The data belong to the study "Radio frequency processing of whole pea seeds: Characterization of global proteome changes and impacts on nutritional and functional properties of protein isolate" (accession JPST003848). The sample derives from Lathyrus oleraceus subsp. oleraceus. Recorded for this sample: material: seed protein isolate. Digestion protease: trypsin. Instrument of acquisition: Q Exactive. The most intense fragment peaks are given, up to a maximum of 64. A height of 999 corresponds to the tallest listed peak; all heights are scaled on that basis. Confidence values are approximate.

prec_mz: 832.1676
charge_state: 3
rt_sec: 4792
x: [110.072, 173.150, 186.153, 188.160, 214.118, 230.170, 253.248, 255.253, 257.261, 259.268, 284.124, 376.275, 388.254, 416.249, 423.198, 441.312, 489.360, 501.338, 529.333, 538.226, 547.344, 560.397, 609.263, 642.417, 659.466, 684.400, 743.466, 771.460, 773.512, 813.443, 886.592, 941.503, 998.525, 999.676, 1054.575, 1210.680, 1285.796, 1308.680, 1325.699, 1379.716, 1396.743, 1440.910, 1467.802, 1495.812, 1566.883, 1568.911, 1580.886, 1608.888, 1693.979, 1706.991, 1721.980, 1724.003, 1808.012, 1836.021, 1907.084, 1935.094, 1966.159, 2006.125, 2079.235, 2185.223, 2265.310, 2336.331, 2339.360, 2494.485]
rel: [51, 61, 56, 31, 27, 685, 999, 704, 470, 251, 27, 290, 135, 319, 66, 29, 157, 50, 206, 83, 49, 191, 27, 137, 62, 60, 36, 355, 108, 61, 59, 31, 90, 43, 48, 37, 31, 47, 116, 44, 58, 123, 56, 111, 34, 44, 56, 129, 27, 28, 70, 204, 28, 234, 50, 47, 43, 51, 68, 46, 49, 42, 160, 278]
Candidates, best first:
1. [TMT6plex]-WILEPADRDAVLINVAIK[TMT6plex] 99%
PTMs: a TMT 6/10/11-plex tag on the N-terminus and a TMT 6/10/11-plex tag on K18
Precursor error: +3.4 ppm
Source protein: Annexin (KIW84_056064, A0A9D4WX61)
Organism: Pisum sativum
Residues whose order the peaks leave open: P5-D7
Identified fragments:
- y(1)+, 376.275
- y(2)+, 489.360
- y(3)+, 560.397
- y(4)+, 659.466
- y(5)+, 773.512
- y(6)+, 886.592
- y(7)+, 999.676
- y(11)+, 1440.910
- y(16)+, 1966.159
- y(17)+, 2079.235
- b(1)+, 416.249
- b(2)+, 529.333
- b(3)+, 642.417
- b(4)+, 771.460
- b(7)+, 1054.575
- b(8)+, 1210.680
- b(9)+, 1325.699
- b(10)+, 1396.743
- b(11)+, 1495.812
- b(12)+, 1608.888
- b(13)+, 1721.980
- b(14)+, 1836.021
- b(15)+, 1935.094
- b(16)+, 2006.125
- y(14)-NH3+, 1706.991
- b(9)-NH3+, 1308.680
- b(10)-NH3+, 1379.716
- a(1)+, 388.254
- a(2)+, 501.338
- a(4)+, 743.466
- a(13)+, 1693.979
- a(15)+, 1907.084
- parent+, 2494.485
- internal NV, 214.118
- internal PAD, 284.124
- tag ion, 230.170